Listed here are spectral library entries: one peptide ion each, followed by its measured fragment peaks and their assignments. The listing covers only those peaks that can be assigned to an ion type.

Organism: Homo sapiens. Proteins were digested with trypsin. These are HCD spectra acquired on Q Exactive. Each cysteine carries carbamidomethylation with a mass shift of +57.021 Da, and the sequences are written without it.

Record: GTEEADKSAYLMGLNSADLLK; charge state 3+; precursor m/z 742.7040
102.055 [8%] imm(E)
104.053 [29%] imm(M)
129.102 [17%] y1-18
130.086 [8%] y1-17
136.076 [52%] imm(Y)
141.066 [6%] b2-18
147.113 [14%] y1
159.076 [8%] b2
260.197 [9%] y2
270.108 [7%] b3-18
302.153 [6%] internal-LMG
373.281 [13%] y3
388.146 [8%] internal-NSAD
488.307 [13%] y4
559.344 [12%] y5
603.225 [6%] b6
646.376 [25%] y6
731.318 [7%] b7
760.418 [57%] y7
818.350 [6%] b8
871.378 [12%] b9-18
873.503 [21%] y8
889.388 [32%] b9
913.500 [10%] y9-17
930.523 [100%] y9
1034.433 [8%] b10-18
1044.542 [6%] y10-17
1052.451 [59%] b10
1061.564 [49%] y10
1147.523 [7%] b11-18
1165.536 [31%] b11
1174.648 [9%] y11
1353.600 [7%] b13
Certainty: confident, 99%

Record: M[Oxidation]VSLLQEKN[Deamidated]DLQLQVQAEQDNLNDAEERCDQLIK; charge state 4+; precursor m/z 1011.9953
101.071 [25%] imm(Q)
129.102 [17%] y1-18
147.113 [17%] y1
219.116 [100%] a2
228.134 [19%] internal-QV
242.150 [41%] internal-LQ
247.111 [66%] b2
260.197 [13%] y2
316.132 [17%] b3-18
334.143 [29%] b3
429.216 [30%] b4-18
447.227 [20%] b4
501.339 [28%] y4
560.311 [23%] b5
688.370 [13%] b6
708.855 [32%] b12^2+
765.396 [20%] b13^2+
829.425 [17%] b14^2+
859.411 [31%] y14^2+
916.926 [25%] y15^2+
972.440 [18%] y16-17^2+
980.954 [28%] y16^2+
1045.475 [52%] y17^2+
1080.994 [85%] y18^2+
1136.020 [17%] y19-18^2+
1136.513 [67%] y19-17^2+
1145.024 [60%] y19^2+
1175.562 [14%] b10
1194.558 [66%] y20^2+
1250.078 [21%] y21-17^2+
1258.587 [25%] y21^2+
1261.619 [23%] y10
1288.645 [13%] b11
1315.132 [18%] y22^2+
1416.704 [13%] b12
Certainty: probable, 90%